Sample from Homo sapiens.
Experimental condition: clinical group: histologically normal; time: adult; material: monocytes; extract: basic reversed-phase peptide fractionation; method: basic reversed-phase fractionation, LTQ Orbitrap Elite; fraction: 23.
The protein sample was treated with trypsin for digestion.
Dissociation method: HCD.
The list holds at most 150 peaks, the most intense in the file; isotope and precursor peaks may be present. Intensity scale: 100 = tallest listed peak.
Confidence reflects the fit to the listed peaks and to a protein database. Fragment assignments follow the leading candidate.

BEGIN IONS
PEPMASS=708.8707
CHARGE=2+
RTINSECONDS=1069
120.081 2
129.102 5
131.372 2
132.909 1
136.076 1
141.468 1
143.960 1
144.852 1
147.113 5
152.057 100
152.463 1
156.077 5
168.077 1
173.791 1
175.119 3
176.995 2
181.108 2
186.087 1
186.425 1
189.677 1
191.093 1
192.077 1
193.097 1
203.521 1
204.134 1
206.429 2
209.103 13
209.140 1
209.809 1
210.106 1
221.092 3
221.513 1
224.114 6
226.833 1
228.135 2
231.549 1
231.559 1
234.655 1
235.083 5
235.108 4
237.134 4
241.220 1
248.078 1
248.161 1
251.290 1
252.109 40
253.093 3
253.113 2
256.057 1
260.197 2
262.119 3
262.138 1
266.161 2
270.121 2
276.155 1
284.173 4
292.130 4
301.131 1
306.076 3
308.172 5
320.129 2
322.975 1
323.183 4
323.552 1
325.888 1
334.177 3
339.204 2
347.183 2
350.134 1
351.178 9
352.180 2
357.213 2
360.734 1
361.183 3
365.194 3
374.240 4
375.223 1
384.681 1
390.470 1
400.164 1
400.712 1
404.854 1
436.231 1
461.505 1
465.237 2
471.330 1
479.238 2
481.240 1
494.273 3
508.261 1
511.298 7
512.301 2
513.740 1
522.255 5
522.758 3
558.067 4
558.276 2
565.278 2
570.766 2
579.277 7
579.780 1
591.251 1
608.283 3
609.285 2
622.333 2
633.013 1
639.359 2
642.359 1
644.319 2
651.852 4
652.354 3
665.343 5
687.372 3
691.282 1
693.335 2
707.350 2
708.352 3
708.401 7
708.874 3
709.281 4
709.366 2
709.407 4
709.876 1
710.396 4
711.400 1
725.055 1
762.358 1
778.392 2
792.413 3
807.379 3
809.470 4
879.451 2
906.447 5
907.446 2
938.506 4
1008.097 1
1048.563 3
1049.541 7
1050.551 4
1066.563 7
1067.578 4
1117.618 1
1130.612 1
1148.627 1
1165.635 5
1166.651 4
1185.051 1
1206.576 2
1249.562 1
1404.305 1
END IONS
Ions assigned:
- 147.113: y1
- 260.197: y2
- 374.240: y3
- 511.298: y4
- 639.359: y5
- 809.470: y7
- 938.506: y8
- 1066.563: y9
- 1165.635: y10
- 651.852: y11²⁺
- 252.109: b2
- 351.178: b3
- 479.238: b4
- 608.283: b5
- 778.392: b7
- 906.447: b8
- 522.255: b9²⁺
- 579.277: b10²⁺
- 129.102: y1-H2O
- 357.213: y3-NH3
- 494.273: y4-NH3
- 622.333: y5-NH3
- 1048.563: y9-H2O
- 1049.541: y9-NH3
- 591.251: b5-NH3
- 513.740: b9-NH3²⁺
- 570.766: b10-NH3²⁺
- 224.114: a2
- 323.183: a3
- 708.874: precursor²⁺
- 365.194: internal-HVQ
- 436.231: internal-VAQH
- 253.113: b2 iso1
- 352.180: b3 iso1
- 512.301: y4 iso1
- 522.758: b9²⁺ iso1
- 579.780: b10²⁺ iso1
- 609.285: b5 iso1
- 652.354: y11²⁺ iso1
- 907.446: b8 iso1
- 1050.551: y9-NH3 iso1
Best hit: (+43.01)-AHVQEVAQHNLK (confidence 99%)
Modifications: carbamylation on the N-terminus | Molecular formula: C60H97N21O19 | Theoretical neutral mass: 1415.7270 Da | Mass error: -0.1 ppm | From protein: Kinectin (KTN1, Q86UP2) | Observed mass: 1415.727 Da